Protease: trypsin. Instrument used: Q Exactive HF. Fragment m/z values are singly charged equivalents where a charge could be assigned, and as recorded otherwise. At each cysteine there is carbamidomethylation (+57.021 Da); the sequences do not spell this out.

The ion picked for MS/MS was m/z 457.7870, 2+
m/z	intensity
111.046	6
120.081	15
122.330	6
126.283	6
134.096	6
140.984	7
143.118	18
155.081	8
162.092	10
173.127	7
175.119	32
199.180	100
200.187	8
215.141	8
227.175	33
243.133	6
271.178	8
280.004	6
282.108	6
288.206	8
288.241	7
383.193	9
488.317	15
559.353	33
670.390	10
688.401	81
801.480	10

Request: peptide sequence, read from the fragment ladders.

Precursor: m/z 457.7870; charge: 2+; neutral mass: 913.559 Da.

The y-ion series, read from the C-terminus, with a start of 19.018 (water plus a proton):
y1 175.119: +156.101 = R
y2 288.206: +113.087 = L/I
y4 488.317: +200.111 = perhaps L/I + S, or T + V (order unknown)
y5 559.353: +71.036 = A
y6 688.401: +129.048 = E
y7 801.480: +113.079 = L/I
MH+ - last y ion: 113.09 = L/I

These steps get as far as LLEA[200.111]LR, leaving the gaps open. L = Leu or Ile.

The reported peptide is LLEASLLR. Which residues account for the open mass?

SL accounts for the 200.111 gap (calc. 200.116).
The peptide's calculated mass is 913.560 Da.

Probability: 99%
Annotation:
175.119 → y1
199.180 → a2
227.175 → b2
243.133 → internal LE
271.178 → y2-NH3
288.206 → y2
488.317 → y4
559.353 → y5
670.390 → y6-H2O
688.401 → y6
801.480 → y7